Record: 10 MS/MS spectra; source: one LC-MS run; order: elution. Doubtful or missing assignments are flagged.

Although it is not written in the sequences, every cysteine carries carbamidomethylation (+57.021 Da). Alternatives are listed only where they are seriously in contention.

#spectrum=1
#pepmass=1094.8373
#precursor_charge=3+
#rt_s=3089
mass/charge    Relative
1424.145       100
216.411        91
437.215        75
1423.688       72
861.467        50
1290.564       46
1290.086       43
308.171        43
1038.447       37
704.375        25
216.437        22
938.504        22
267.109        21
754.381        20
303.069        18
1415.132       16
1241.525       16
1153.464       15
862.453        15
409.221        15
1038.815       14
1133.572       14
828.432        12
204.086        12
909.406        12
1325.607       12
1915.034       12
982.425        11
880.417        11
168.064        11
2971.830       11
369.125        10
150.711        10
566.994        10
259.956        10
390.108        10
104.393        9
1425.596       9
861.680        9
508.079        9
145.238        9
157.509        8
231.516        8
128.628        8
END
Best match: VAHEPVAPPEDKESESEAKVDGETASDSESR (0.60)
Explained peaks: y10 (1038.447); y11 (1153.464); y23++ (1241.525); y24++ (1290.086); y25++ (1325.607); b3 (308.171); b4 (437.215); b7 (704.375); y27-NH3++ (1415.132); a4 (409.221)

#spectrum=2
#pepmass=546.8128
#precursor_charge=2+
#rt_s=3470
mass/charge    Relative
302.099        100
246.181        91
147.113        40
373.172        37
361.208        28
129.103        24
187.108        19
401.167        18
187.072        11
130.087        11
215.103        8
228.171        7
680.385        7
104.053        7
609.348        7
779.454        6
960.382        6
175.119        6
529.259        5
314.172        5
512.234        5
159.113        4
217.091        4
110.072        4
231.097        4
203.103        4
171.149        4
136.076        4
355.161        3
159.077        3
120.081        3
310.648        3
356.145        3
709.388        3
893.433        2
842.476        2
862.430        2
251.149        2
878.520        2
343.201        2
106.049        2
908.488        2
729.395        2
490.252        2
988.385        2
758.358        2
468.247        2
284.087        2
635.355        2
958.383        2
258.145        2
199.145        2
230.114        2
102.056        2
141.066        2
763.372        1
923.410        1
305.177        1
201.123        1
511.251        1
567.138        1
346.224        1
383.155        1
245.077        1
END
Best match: DVVVAPSHLR (0.90)
Molecular formula: C48H81N15O14
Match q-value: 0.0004
Protein: RIMS-binding protein 2 (RIMBP2, O15034)
Explained peaks: y1 (175.119); y5 (609.348); y5++ (305.177); y6 (680.385); y7 (779.454); y8 (878.520); b2 (215.103); b3 (314.172); a2 (187.108); imm H (110.072)

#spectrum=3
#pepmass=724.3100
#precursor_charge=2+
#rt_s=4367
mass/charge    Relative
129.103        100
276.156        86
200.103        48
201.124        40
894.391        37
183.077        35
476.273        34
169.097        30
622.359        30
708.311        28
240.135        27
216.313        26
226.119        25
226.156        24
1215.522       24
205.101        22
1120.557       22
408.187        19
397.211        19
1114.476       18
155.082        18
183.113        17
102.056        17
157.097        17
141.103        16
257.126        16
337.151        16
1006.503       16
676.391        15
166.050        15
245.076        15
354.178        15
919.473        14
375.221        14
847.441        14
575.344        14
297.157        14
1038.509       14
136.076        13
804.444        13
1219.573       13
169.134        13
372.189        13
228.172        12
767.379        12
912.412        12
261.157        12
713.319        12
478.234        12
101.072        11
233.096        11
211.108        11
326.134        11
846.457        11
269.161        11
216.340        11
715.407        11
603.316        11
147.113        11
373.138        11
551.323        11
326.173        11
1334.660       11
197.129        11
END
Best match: TMTGYWSTQGCR (0.90)
Molecular formula: C60H90N18O20S2
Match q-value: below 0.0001
Protein: Adhesion G protein-coupled receptor L3 (ADGRL3, Q9HAR2)
Explained peaks: y6 (708.311); y7 (894.391); y9 (1114.476); y10 (1215.522); b2 (233.096); a2 (205.101); imm Q (101.072); imm Y (136.076)
Probably co-isolated: AQGPAASAEEPKPVEAPAANSDQTVTVKE [z=4] - b2 (200.103); b3 (257.126); y2 (276.156); b4 (354.178); y4 (476.273); y5 (575.344); y6 (676.391); y7 (804.444); b10 (912.412); y8 (919.473); y9 (1006.503); y10 (1120.557)

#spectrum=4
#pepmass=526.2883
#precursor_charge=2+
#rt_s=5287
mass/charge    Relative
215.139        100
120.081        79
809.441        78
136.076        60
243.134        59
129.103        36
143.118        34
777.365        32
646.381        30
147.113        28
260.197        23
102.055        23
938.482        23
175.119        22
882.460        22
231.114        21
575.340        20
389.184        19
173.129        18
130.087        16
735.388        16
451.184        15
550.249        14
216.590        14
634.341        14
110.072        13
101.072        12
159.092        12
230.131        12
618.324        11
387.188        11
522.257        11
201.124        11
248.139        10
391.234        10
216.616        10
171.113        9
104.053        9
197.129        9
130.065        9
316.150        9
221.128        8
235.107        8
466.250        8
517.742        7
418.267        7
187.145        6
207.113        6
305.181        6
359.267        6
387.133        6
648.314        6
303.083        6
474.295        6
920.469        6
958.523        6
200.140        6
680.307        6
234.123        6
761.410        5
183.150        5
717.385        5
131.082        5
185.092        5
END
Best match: LEYATDVLK (0.99)
Molecular formula: C48H78N10O16
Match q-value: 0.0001
Explained peaks: y1 (147.113); y2 (260.197); y3 (359.267); y4 (474.295); y5 (575.340); y6 (646.381); y7 (809.441); y8 (938.482); b2 (243.134); y1-H2O (129.103); y1-NH3 (130.087); y8-H2O (920.469); a2 (215.139); internal YA-CO (207.113); internal YA (235.107); internal TDV (316.150); internal ATDV (387.188); internal YATD (451.184); imm E (102.055); imm Y (136.076)

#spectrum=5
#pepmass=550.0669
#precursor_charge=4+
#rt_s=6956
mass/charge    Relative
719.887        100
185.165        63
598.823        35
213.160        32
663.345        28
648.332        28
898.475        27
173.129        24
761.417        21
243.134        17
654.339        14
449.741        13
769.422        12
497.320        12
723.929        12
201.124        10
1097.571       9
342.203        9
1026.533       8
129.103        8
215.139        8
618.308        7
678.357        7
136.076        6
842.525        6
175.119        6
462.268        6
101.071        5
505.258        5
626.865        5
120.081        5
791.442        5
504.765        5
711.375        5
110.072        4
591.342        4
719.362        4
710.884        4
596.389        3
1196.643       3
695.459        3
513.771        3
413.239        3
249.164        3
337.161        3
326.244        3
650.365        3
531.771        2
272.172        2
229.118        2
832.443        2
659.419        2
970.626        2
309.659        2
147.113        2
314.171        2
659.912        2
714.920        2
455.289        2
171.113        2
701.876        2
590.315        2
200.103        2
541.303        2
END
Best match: AKRPLMVLGSQALLTPTSADK (0.90)
Molecular formula: C96H169N27O29S
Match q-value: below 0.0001
Protein: 2-hydroxyacyl-CoA lyase 2 (ILVBL, A1L0T0)
Explained peaks: y1 (147.113); y6 (618.308); y6++ (309.659); y7 (719.362); y8 (832.443); b8++ (455.289); b11++ (591.342); b12++ (626.865); y1-H2O (129.103); imm Q (101.071)
Probably co-isolated: LVLEVAQHLGESTVR [z=3] - y1 (175.119); b2 (213.160); b3 (326.244); y4 (462.268); y6 (648.332); y7 (761.417); y8 (898.475); y9 (1026.533); y10 (1097.571); y11 (1196.643)

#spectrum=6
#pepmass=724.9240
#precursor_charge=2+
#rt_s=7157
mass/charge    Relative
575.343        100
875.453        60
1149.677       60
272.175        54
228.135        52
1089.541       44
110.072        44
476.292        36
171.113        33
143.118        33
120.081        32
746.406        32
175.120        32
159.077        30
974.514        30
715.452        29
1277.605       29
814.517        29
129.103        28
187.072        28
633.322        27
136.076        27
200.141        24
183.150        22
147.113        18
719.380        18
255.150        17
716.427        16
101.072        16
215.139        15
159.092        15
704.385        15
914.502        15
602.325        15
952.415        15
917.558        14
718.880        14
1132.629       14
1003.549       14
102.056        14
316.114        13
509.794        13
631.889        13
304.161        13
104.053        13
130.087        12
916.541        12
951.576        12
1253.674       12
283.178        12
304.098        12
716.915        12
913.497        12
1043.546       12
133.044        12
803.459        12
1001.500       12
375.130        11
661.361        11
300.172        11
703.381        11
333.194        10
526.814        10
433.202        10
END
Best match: WLPTHVQVTVLR (0.99)
Molecular formula: C68H109N19O16
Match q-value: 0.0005
Protein: Rab11 family-interacting protein 5 (RAB11FIP5, Q9BXF6)
Explained peaks: y1 (175.120); y6 (715.452); y7 (814.517); y8 (951.576); y8++ (476.292); y9++ (526.814); y10 (1149.677); y10++ (575.343); y11++ (631.889); b2 (300.172); a2 (272.175); imm Q (101.072); imm H (110.072); imm W (159.092)

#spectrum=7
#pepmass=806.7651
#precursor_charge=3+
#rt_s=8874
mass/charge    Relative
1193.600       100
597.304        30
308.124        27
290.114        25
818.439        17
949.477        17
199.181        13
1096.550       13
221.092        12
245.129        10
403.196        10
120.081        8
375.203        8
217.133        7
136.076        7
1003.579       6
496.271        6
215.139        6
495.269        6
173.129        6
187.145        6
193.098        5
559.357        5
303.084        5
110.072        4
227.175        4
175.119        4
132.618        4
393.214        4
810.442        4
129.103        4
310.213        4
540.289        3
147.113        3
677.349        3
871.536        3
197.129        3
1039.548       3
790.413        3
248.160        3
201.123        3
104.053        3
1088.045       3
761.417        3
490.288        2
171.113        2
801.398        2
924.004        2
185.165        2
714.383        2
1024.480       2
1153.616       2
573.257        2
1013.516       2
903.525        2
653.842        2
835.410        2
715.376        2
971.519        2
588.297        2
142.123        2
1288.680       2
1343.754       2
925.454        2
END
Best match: ILDTENLFEAQQLLLHHQQK (0.90)
Molecular formula: C108H172N30O33
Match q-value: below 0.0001
Protein: Nesprin-1 (SYNE1, Q8NF91)
Explained peaks: y1 (147.113); y4 (540.289); y5 (677.349); y7 (903.525); y11 (1343.754); y13++ (810.442); y15++ (924.004); y18++ (1096.550); b2 (227.175); y1-H2O (129.103); y18-NH3++ (1088.045); a2 (199.181); imm H (110.072); imm F (120.081)
Probably co-isolated: GYSIPFMGSDVSVVR [z=2] - y1 (175.119); b2 (221.092); b3 (308.124); y5 (559.357); y7 (761.417); y8 (818.439); y9 (949.477); y11 (1193.600)

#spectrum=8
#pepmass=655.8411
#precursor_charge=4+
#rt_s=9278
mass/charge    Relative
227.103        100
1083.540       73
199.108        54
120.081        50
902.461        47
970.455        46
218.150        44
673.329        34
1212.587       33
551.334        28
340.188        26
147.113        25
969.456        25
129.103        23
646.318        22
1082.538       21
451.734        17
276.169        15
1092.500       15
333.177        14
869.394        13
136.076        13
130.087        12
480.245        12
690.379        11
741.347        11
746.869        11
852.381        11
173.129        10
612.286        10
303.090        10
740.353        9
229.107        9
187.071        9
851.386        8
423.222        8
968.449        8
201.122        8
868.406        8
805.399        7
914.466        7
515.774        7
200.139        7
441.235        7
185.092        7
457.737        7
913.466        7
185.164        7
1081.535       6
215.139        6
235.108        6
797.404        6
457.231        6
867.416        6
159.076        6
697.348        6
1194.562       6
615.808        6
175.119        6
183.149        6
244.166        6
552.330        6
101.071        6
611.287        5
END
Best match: HSLHVSLQQAEDFILPDTTEALR (0.90)
Molecular formula: C115H182N32O38
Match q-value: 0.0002
Protein: Rab GTPase-binding effector protein 1 (RABEP1, Q15276)
Explained peaks: y1 (175.119); y6 (690.379); y7 (805.399); y8 (902.461); y8++ (451.734); b9++ (515.774); b11++ (615.808); b12++ (673.329); b13++ (746.869); b4-H2O (457.231); imm Q (101.071); imm F (120.081)

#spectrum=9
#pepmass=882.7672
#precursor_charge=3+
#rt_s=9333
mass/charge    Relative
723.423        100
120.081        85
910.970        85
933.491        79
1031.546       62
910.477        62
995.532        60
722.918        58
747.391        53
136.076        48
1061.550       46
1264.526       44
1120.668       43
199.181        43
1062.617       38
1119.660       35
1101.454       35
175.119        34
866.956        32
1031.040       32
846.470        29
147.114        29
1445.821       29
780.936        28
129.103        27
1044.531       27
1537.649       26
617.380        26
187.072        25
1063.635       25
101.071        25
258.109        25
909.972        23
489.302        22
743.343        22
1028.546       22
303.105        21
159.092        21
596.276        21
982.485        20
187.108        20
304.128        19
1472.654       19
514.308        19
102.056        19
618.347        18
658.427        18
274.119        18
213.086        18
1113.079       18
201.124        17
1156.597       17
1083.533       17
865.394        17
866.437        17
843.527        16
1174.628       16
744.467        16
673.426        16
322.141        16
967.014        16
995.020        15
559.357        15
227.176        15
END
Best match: GEGEAPQSLLTMEEIQSVEETQIK (0.90)
Molecular formula: C111H184N28O44S
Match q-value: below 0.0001
Protein: Beta-adrenergic receptor kinase 1 (GRK2, P25098)
Explained peaks: y1 (147.114); y4 (489.302); y5 (618.347); y6 (747.391); y8 (933.491); y9 (1061.550); y10 (1174.628); b2 (187.072); b10 (982.485); b11 (1083.533); b14 (1472.654); y1-H2O (129.103); y9-NH3 (1044.531); internal GEA (258.109); imm Q (101.071); imm E (102.056)

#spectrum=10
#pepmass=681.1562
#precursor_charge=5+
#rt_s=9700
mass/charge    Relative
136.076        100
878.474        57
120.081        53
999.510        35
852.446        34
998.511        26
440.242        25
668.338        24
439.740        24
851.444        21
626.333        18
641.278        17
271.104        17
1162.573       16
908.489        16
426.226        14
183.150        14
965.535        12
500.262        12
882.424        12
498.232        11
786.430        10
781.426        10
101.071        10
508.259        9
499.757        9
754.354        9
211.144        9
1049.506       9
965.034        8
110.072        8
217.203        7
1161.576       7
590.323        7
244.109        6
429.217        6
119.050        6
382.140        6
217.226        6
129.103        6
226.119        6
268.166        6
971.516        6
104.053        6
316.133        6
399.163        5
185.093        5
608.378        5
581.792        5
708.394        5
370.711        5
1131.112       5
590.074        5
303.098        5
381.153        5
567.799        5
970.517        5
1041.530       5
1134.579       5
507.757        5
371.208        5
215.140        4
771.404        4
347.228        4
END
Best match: LPEADDIQYPSMLLLTADHDDRVVPLHSLK (0.90)
Molecular formula: C151H241N39O48S
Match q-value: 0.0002
Protein: Prolyl endopeptidase (PREP, P48147)
Explained peaks: y3 (347.228); y12++ (708.394); y16++ (908.489); y17++ (965.034); y21+++ (786.430); b2 (211.144); b6 (641.278); b7 (754.354); b8 (882.424); y1-H2O (129.103); a2 (183.150); p+++ (1134.579); internal PSM (316.133); internal PSML (429.217); imm Q (101.071); imm M (104.053); imm H (110.072); imm Y (136.076); y17++ isotope (965.535)

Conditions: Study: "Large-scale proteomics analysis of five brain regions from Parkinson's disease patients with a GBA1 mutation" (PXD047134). The sample was obtained from Homo sapiens. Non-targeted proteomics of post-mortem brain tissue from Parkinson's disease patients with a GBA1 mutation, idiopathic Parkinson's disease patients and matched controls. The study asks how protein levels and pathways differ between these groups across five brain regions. The sample: material: brain tissue; clinical group: idiopathic Parkinson's disease. Protein digestion was performed with trypsin. Instrument = Q Exactive HF; fragmentation = HCD.